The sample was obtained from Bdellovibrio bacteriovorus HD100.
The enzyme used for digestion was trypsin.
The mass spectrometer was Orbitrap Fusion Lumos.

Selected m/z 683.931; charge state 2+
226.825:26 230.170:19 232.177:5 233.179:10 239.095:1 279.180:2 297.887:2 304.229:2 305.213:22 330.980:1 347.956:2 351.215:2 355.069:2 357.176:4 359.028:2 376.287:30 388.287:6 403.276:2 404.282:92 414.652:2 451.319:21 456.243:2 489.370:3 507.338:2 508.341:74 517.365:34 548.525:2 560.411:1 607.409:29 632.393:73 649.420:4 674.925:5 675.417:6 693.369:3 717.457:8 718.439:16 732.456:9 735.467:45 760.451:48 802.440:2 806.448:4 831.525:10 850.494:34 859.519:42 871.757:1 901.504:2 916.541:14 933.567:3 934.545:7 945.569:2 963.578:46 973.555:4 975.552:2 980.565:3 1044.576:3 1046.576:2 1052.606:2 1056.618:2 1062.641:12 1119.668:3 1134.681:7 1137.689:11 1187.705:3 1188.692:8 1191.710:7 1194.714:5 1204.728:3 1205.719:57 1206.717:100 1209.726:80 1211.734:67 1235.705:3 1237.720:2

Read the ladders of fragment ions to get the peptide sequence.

Precursor: m/z 683.931; charge: 2+; neutral mass: 1365.847 Da.

y-ion ladder, read starting at the C-terminus, from H2O plus a proton (19.018):
y1 451.319: +432.301 = K(+304.21)
y2 508.341: +57.022 = G
y3 607.409: +99.068 = V
y4 735.467: +128.058 = Q
y5 850.494: +115.027 = D
y6 963.578: +113.084 = L/I
Mass difference, last y ion to MH+: 403.28 = V with the terminal +304.21

Reading the b ions from the N-terminus, with a proton (1.007) as the start:
b1 404.282: +403.275 = V with the terminal +304.21
b2 517.365: +113.083 = L/I
b3 632.393: +115.028 = D
b4 760.451: +128.058 = Q
b5 859.519: +99.068 = V
b6 916.541: +57.022 = G
MH+ - H2O - last b ion: 432.30 = K(+304.21)

The peptide in the match is (tmtpro)-VIDQVGK(tmtpro), at 1365.848 Da by calculation. The steps do not tell L from I, so the letters chosen there are not shown by the ladders.

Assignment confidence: near certain, 99%
Identified fragments:
451.319: y1
508.341: y2
607.409: y3
735.467: y4
850.494: y5
963.578: y6
404.282: b1
517.365: b2
632.393: b3
760.451: b4
859.519: b5
916.541: b6
717.457: y4-H2O
718.439: y4-NH3
945.569: y6-H2O
376.287: a1
489.370: a2
732.456: a4
831.525: a5
674.925: p-H2O++
675.417: p-NH3++
357.176: internal IDQ
456.243: internal IDQV
305.213: cleaved tag